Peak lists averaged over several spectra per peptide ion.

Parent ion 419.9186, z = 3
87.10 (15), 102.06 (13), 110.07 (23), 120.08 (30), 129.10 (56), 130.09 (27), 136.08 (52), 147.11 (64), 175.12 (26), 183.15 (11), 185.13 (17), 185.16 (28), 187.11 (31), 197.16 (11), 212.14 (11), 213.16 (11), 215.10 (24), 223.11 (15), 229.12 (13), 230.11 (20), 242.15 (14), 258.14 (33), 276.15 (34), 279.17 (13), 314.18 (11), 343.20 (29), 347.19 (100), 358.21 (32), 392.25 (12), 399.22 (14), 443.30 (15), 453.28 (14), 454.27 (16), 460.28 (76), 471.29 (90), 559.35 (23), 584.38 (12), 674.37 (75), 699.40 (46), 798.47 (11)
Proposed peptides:
1. KTQLIDVIAEK | secure, 99%
PTMs: none
Molecular formula: C56H100N14O18
Calculated mass: 1256.7340 Da
Share of listed intensity explained: 81%
Bond coverage: 8 of 10
From protein: DNA-binding protein HU-alpha (hupA, P0ACF0)
Taxon: Escherichia coli
Explained peaks:
- 102.06: imm E
- 129.10: y1-18
- 130.09: y1-17
- 147.11: y1
- 185.13: int. IA
- 185.16: int. VI-28
- 187.11: int. DV-28
- 212.14: b2-18
- 213.16: int. VI
- 215.10: int. DV
- 229.12: int. ID
- 230.11: int. TQ
- 242.15: int. QL
- 258.14: y2-18
- 276.15: y2
- 343.20: int. TQL
- 347.19: y3
- 358.21: b3
- 399.22: int. DVIA
- 443.30: a4
- 453.28: b4-18
- 454.27: b4-17
- 460.28: y4
- 471.29: b4
- 559.35: y5
- 584.38: b5
- 674.37: y6
- 699.40: b6
- 798.47: b7

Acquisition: Sample from Escherichia coli. The method of fragmentation was HCD.